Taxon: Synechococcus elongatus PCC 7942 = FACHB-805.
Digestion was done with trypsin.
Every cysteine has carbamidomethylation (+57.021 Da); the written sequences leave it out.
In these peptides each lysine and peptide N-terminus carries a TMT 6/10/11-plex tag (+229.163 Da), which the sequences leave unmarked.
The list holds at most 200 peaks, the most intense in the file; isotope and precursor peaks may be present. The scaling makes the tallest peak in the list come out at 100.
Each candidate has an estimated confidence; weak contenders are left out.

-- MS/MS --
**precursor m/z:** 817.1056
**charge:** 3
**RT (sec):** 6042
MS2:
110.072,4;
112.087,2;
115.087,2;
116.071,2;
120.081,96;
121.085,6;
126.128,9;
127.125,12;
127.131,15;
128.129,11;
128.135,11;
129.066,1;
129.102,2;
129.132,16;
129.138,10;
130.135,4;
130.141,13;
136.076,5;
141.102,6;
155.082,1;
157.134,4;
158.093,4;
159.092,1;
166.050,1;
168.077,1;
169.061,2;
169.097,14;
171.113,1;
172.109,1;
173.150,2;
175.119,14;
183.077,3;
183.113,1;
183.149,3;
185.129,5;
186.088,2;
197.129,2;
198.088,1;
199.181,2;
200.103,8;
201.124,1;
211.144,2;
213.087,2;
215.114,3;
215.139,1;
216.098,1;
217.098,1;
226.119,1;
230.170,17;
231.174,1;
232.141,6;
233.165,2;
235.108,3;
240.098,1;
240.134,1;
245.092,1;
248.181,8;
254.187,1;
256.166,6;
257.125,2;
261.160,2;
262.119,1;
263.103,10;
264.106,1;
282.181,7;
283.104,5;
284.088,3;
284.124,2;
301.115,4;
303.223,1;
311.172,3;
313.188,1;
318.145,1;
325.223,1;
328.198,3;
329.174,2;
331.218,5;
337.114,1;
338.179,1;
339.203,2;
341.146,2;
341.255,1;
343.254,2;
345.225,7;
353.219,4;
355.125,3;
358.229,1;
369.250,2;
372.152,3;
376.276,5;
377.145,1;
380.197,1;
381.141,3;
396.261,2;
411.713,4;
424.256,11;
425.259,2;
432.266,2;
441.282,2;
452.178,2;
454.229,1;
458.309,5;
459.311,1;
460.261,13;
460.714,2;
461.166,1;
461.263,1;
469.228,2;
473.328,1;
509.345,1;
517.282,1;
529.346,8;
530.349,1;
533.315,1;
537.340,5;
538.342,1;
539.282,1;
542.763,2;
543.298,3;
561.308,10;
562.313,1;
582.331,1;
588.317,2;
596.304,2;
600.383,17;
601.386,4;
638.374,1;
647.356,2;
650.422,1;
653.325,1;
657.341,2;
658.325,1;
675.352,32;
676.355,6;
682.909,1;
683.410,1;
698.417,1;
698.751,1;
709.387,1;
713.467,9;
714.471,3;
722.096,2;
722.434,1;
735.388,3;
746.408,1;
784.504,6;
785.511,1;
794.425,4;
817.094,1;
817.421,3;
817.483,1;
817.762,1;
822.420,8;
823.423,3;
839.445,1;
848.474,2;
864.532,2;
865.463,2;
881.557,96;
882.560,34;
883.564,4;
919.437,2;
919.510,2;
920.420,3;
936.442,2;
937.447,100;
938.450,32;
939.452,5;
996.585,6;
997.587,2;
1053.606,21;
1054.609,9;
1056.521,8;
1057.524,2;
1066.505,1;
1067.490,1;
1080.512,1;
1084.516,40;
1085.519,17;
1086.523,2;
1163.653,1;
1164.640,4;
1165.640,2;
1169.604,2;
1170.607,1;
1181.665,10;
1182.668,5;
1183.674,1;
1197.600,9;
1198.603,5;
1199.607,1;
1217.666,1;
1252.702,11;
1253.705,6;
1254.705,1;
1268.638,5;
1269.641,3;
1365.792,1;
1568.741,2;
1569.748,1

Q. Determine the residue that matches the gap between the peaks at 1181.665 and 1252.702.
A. A residue mass of 71.037, that of alanine (A), matches the observed gap of 71.037.

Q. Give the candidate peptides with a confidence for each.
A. TETNFDFLAQGDPAIAAIIGR (prob. 99%)

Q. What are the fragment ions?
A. [(175.119, "y1"), (232.141, "y2"), (345.225, "y3"), (458.309, "y4"), (529.346, "y5"), (600.383, "y6"), (713.467, "y7"), (784.504, "y8"), (881.557, "y9"), (441.282, "y9(2+)"), (996.585, "y10"), (1053.606, "y11"), (1181.665, "y12"), (1252.702, "y13"), (1365.792, "y14"), (331.218, "b1"), (460.261, "b2"), (561.308, "b3"), (675.352, "b4"), (822.420, "b5"), (937.447, "b6"), (1084.516, "b7"), (1197.600, "b8"), (1268.638, "b9"), (1568.741, "b12"), (158.093, "y1-NH3"), (215.114, "y2-NH3"), (328.198, "y3-NH3"), (864.532, "y9-NH3"), (1163.653, "y12-H2O"), (1164.640, "y12-NH3"), (582.331, "y12-H2O(2+)"), (543.298, "b3-H2O"), (657.341, "b4-H2O"), (658.325, "b4-NH3"), (919.437, "b6-H2O"), (920.420, "b6-NH3"), (1066.505, "b7-H2O"), (1067.490, "b7-NH3"), (303.223, "a1"), (432.266, "a2"), (533.315, "a3"), (647.356, "a4"), (794.425, "a5"), (1056.521, "a7"), (1169.604, "a8"), (141.102, "internal-PA-CO"), (157.134, "internal-LA-CO"), (169.097, "internal-PA"), (171.113, "internal-IG"), (172.109, "internal-AQ-CO"), (185.129, "internal-LA"), (186.088, "internal-QG"), (198.088, "internal-TN-H2O"), (200.103, "internal-AQ"), (213.087, "internal-DP"), (216.098, "internal-TN"), (233.165, "internal-FL-CO"), (235.108, "internal-FD-CO"), (256.166, "internal-AIA"), (257.125, "internal-AQG"), (261.160, "internal-FL"), (262.119, "internal-NF"), (263.103, "internal-FD"), (282.181, "internal-PAI"), (284.124, "internal-DPA"), (301.115, "internal-QGD"), (313.188, "internal-LAQ"), (341.146, "internal-GDPA"), (353.219, "internal-PAIA"), (369.250, "internal-IAAI"), (372.152, "internal-AQGD"), (377.145, "internal-NFD"), (424.256, "internal-PAIAA"), (537.340, "internal-PAIAAI"), (112.087, "imm. R-NH3"), (120.081, "imm. F"), (230.170, "intact tag"), (126.128, "reporter ion"), (127.125, "reporter ion"), (127.131, "reporter ion"), (128.129, "reporter ion"), (128.135, "reporter ion"), (129.132, "reporter ion"), (129.138, "reporter ion"), (130.135, "reporter ion"), (130.141, "reporter ion"), (121.085, "imm. F M+1"), (231.174, "intact tag M+1"), (264.106, "internal-FD M+1"), (425.259, "internal-PAIAA M+1"), (459.311, "y4 M+1"), (461.263, "b2 M+1"), (530.349, "y5 M+1"), (538.342, "internal-PAIAAI M+1"), (562.313, "b3 M+1"), (601.386, "y6 M+1"), (676.355, "b4 M+1"), (714.471, "y7 M+1"), (785.511, "y8 M+1"), (823.423, "b5 M+1"), (882.560, "y9 M+1"), (883.564, "y9 M+2"), (938.450, "b6 M+1"), (939.452, "b6 M+2"), (997.587, "y10 M+1"), (1054.609, "y11 M+1"), (1057.524, "a7 M+1"), (1085.519, "b7 M+1"), (1086.523, "b7 M+2"), (1165.640, "y12-NH3 M+1"), (1170.607, "a8 M+1"), (1182.668, "y12 M+1"), (1183.674, "y12 M+2"), (1198.603, "b8 M+1"), (1199.607, "b8 M+2"), (1253.705, "y13 M+1"), (1254.705, "y13 M+2"), (1269.641, "b9 M+1"), (1569.748, "b12 M+1")]

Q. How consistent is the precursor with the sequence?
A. Calculated m/z 817.1023 implies an error of +4.0 ppm.